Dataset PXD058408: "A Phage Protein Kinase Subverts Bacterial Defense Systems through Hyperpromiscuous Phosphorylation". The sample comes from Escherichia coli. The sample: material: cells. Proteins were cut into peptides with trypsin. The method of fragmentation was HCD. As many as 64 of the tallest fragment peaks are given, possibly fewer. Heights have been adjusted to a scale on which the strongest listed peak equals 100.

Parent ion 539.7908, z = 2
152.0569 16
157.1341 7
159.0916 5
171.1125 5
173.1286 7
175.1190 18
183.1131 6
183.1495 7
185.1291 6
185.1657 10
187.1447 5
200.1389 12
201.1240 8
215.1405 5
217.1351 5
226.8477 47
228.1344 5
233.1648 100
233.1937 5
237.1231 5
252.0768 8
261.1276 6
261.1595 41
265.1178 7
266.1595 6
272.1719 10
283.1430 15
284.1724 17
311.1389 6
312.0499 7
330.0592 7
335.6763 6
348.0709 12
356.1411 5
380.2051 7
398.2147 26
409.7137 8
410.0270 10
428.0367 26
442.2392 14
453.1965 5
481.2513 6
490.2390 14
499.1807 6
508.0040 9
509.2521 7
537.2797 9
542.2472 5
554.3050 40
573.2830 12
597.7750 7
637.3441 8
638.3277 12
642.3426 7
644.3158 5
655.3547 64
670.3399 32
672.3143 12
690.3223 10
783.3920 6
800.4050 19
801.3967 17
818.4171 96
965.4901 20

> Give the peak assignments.
- 284.1724: y2+
- 398.2147: y3+
- 554.3050: y5+
- 655.3547: y6+
- 818.4171: y7+
- 409.7137: y7++
- 965.4901: y8+
- 261.1595: b2+
- 266.1595: y2-H2O+
- 380.2051: y3-H2O+
- 537.2797: y5-NH3+
- 637.3441: y6-H2O+
- 638.3277: y6-NH3+
- 800.4050: y7-H2O+
- 801.3967: y7-NH3+
- 233.1648: a2+
- 237.1231: int YT-CO
- 265.1178: int YT
- 283.1430: int FY-CO
- 311.1389: int FY

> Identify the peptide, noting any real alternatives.
LFYTGVNHK, near certain